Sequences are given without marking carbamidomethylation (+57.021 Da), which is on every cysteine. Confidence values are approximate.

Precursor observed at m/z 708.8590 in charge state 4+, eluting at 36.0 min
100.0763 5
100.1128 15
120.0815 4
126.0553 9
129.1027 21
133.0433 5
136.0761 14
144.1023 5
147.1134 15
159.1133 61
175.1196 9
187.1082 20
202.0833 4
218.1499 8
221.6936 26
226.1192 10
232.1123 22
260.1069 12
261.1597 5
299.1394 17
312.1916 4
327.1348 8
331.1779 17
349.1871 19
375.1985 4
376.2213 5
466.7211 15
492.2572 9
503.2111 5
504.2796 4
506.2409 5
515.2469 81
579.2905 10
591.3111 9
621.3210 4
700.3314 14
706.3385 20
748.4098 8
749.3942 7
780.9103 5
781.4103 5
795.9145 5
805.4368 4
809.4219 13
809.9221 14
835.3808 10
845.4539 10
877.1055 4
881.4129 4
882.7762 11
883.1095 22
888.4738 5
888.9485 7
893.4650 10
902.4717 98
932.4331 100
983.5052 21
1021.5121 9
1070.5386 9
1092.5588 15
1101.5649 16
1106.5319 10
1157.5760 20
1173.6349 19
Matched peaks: 147.1134: y(1), 218.1499: y(2), 376.2213: y(4), 504.2796: y(6), 591.3111: y(7), 706.3385: y(8), 835.3808: y(9), 932.4331: y(10), 466.7211: y(10) 2+, 515.2469: y(11) 2+, 888.9485: y(19) 2+, 1101.5649: y(23) 2+, 882.7762: y(27) 3+, 187.1082: b(2), 503.2111: b(5), 795.9145: b(15) 2+, 845.4539: b(16) 2+, 902.4717: b(18) 2+, 129.1027: y(1)-H2O, 506.2409: y(11)-H2O 2+, 1092.5588: y(23)-H2O 2+, 893.4650: b(18)-H2O 2+, 159.1133: a(2), 202.0833: internal-NS, 312.1916: internal-PLT, 883.1095: y(27) 3+ isotope
Peptide call: SVNSDKPLTNPRPPSVGGPPEDSGASAAK
Estimated confidence: 0.99
Modifications: none
Elemental formula: C119H194N36O44
Bond coverage: 15 of 28
Taxon: Homo sapiens
Probable second peptide in the scan: CVSSPHFQVAER, 2+, precursor 708.84. Ions: 175.1196: y(1), 260.1069: b(2), 375.1985: y(3), 749.3942: y(6), 983.5052: y(8), 1070.5386: y(9), 1157.5760: y(10)

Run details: Sample: Homo sapiens. Sample details: material: kidney tissue; method: LC-MS/MS, Q Exactive HF. Method used for fragmentation: HCD.